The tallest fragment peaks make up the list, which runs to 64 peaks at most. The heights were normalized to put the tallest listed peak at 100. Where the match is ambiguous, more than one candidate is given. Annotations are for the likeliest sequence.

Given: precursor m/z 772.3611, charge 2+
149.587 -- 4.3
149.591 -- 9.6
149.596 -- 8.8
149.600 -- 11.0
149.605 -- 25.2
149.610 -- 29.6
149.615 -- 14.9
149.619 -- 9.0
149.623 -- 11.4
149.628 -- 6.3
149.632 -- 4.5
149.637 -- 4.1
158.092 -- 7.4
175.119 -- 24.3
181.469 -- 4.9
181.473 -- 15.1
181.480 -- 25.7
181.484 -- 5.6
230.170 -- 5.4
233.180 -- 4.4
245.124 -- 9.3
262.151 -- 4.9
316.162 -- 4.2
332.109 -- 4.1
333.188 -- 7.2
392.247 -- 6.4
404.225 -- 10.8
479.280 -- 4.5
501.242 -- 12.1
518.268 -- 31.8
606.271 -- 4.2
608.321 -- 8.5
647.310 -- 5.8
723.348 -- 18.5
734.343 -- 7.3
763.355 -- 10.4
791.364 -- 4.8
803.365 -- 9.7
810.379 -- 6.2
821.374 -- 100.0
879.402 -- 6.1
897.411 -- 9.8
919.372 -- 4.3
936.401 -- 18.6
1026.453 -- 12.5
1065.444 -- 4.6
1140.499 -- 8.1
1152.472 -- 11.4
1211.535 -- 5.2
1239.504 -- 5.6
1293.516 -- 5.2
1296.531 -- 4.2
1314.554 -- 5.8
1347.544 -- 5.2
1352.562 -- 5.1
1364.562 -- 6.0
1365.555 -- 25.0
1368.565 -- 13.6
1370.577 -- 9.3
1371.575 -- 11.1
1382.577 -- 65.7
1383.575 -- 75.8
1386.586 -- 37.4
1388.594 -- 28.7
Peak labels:
175.119 → y1 +R
262.151 → y2 +S
333.188 → y3 +A
404.225 → y4 +A
518.268 → y5 +N
647.310 → y6 +E
734.343 → y7 +S
821.374 → y8 +S
936.401 → y9 +D
1065.444 → y10 +E
1152.472 → y11 +S
392.247 → b1 +(tmtpro)-S
479.280 → b2 +S
608.321 → b3 +E
723.348 → b4 +D
810.379 → b5 +S
897.411 → b6 +S
1026.453 → b7 +E
1140.499 → b8 +N
1211.535 → b9 +A
158.092 → y1-NH3
245.124 → y2-NH3
316.162 → y3-NH3
501.242 → y5-NH3
803.365 → y8-H2O
919.372 → y9-NH3
879.402 → b6-H2O
763.355 → precursor-H2O++
332.109 → internal SED
What it could be:
#1 (tmtpro)-SSEDSSENAASR, 99%
PTMs: a TMTpro tag on the N-terminus
Formula: C53[13C]7H99N17[15N]2O28
Explained intensity: 42%
Backbone bonds with an ion: 11 of 11
Taxon: Mus musculus
Observed mass: 1542.708 Da
Residues whose order the peaks leave open: none

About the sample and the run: The study covers Homo sapiens and Mus musculus. Conditions of this sample: run type: fraction series; material: hippocampus; tmt channels: wild type and Crbn knockout mice (4 each); fraction: 7. Protein digestion was performed with trypsin. The measurements used Orbitrap Eclipse as the mass spectrometer and HCD for fragmentation.